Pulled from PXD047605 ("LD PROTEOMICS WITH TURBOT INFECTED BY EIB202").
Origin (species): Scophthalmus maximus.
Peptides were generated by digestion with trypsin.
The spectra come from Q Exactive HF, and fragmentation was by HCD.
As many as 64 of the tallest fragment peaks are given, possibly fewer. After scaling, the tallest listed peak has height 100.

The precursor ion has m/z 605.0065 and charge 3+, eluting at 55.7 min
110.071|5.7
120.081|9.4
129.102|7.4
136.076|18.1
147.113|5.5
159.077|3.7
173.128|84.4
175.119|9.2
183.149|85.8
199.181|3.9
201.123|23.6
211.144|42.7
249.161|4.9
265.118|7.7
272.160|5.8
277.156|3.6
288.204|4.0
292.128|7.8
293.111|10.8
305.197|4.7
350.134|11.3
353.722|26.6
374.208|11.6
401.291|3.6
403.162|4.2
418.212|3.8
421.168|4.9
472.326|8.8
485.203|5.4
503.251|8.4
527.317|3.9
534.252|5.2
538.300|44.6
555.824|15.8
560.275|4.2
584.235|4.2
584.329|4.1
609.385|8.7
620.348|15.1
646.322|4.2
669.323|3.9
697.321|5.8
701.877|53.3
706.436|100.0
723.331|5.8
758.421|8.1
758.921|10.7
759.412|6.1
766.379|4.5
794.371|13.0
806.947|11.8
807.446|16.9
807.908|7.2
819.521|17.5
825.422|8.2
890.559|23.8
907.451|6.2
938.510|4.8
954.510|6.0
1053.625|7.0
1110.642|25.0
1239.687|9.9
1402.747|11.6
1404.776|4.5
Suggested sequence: TVPIYEGYALPHAIIR
Probability: 50%
Other possibilities: TVPIYEGYALPHAILR, probability 50%
Observed mass: 1811.998 Da
Peak assignments, taking the likeliest candidate: 175.119 y1, 288.204 y2, 401.291 y3, 472.326 y4, 609.385 y5, 305.197 y5^2+, 706.436 y6, 353.722 y6^2+, 819.521 y7, 890.559 y8, 1053.625 y9, 527.317 y9^2+, 1110.642 y10, 555.824 y10^2+, 1239.687 y11, 620.348 y11^2+, 1402.747 y12, 701.877 y12^2+, 758.421 y13^2+, 806.947 y14^2+, 538.300 y14^3+, 201.123 b2, 173.128 a2, 183.149 int(PI-CO), 211.144 int(PI), 249.161 int(IY-CO), 265.118 int(YE-CO), 277.156 int(IY), 292.128 int(GYA), 293.111 int(YE), 350.134 int(YEG), 374.208 int(PIY), 503.251 int(PIYE), 560.275 int(PIYEG), 723.331 int(PIYEGY), 110.071 immonium H, 136.076 immonium Y, 758.921 y13^2+ isotope, 807.446 y14^2+ isotope